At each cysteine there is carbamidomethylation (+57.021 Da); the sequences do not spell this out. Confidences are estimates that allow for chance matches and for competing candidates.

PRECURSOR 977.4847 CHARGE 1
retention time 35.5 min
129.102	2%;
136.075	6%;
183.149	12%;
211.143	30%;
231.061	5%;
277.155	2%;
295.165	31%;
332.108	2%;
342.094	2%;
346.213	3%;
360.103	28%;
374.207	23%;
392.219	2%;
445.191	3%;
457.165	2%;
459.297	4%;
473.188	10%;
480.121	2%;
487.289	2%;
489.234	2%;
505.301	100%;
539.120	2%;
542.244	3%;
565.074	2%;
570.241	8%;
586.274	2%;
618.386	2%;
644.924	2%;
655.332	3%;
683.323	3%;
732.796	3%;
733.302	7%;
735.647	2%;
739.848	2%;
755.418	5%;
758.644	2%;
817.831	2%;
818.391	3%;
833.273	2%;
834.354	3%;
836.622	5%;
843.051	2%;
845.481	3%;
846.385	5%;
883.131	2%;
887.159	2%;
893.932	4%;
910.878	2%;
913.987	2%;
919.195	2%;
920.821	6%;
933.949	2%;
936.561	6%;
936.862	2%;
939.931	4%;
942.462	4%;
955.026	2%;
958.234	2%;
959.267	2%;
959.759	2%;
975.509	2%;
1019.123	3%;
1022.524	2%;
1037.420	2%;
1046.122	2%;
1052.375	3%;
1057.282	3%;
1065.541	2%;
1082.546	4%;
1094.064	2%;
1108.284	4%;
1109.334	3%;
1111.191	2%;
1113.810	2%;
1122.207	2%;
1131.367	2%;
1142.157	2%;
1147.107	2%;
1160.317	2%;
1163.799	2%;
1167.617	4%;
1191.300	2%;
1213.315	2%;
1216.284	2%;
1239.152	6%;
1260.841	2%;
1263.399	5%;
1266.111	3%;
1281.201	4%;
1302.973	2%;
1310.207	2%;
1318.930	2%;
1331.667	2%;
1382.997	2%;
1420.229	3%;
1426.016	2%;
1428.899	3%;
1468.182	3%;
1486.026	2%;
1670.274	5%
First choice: DDEIPLYL
Assignment confidence: 0.98
Modified residues: none
Calculated monoisotopic mass: 976.4753 Da
Mass error: +2.1 ppm
Share of listed intensity explained: 58%
Cleavages seen: 6 of 7
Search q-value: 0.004
Species: Homo sapiens
Ion assignments: 295.17 y2, 505.30 y4, 618.39 y5, 231.06 b2, 360.10 b3, 473.19 b4, 570.24 b5, 683.32 b6, 846.39 b7, 277.16 y2-H2O, 487.29 y4-H2O, 332.11 a3, 445.19 a4, 542.24 a5, 655.33 a6, 818.39 a7, 183.15 int IP-CO, 211.14 int IP, 374.21 int PLY, 136.08 Imm-Y

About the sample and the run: This sample is of Homo sapiens origin. Conditions of this sample: strain: A375; material: melanoma cells; genotype: wild type; extract: MHC class I immunopeptides (mild acid elution); method: Orbitrap Astral, data dependent acquisition. Which protease was used? None; the peptides were measured undigested. The spectra were recorded with HCD fragmentation.